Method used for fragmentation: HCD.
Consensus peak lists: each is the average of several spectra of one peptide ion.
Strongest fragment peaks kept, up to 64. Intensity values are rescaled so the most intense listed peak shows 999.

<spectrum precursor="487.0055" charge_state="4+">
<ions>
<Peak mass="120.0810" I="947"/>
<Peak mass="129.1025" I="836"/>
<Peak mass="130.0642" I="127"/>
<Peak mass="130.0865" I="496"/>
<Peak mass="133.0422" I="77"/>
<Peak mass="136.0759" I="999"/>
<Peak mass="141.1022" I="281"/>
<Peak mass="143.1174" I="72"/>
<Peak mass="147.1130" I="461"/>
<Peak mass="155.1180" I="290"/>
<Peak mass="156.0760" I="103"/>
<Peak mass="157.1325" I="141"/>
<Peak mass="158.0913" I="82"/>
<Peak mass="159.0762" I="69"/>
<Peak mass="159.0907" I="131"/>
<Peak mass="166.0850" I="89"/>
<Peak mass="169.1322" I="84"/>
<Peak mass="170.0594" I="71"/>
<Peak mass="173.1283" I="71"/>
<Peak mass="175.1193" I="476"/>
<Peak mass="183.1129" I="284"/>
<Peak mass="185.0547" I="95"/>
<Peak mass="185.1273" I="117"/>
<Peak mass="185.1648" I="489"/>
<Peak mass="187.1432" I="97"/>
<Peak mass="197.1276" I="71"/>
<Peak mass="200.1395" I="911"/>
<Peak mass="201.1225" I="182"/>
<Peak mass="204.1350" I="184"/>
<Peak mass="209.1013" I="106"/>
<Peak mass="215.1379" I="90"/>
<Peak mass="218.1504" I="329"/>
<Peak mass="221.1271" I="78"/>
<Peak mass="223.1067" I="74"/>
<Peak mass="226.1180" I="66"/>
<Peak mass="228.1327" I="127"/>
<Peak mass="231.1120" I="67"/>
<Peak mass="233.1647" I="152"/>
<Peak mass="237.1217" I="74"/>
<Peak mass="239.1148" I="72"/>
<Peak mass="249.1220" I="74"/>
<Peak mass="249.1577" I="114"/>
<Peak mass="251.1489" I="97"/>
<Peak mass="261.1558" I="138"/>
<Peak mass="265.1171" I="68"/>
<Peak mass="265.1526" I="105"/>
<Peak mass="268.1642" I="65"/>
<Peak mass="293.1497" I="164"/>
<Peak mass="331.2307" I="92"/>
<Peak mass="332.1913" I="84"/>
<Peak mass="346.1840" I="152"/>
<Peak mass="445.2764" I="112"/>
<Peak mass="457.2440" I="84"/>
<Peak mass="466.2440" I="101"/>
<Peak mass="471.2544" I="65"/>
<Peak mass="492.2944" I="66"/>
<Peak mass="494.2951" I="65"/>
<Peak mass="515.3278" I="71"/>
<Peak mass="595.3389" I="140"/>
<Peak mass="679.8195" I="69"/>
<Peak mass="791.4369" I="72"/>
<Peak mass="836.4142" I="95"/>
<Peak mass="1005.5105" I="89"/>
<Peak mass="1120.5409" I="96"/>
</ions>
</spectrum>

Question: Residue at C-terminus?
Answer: Lysine, written K.

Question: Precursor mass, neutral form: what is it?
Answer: First m/z − 1.00728, then × 4: 1943.993 Da.

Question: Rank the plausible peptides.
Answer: NIVIFTHN[Deamidated]HC[Carbamidomethyl]LTYIAK
Assignment confidence: 98%

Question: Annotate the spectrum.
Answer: 147.1130 y1, 218.1504 y2, 331.2307 y3, 494.2951 y4, 595.3389 y5, 1005.5105 y8, 1120.5409 y9, 679.8195 y11++, 228.1327 b2, 129.1025 y1-H2O, 130.0865 y1-NH3, 201.1225 y2-NH3, 200.1395 a2, 157.1325 internal IA-CO, 185.1273 internal IA, 187.1432 internal LT-CO, 197.1276 internal LT-H2O, 215.1379 internal LT, 221.1271 internal FT-CO, 231.1120 internal FT-H2O, 233.1647 internal IF-CO, 237.1217 internal TY-CO, 239.1148 internal TH, 249.1220 internal FT, 261.1558 internal IF, 265.1171 internal TY, 120.0810 imm. F, 133.0422 imm. C(cam), 136.0759 imm. Y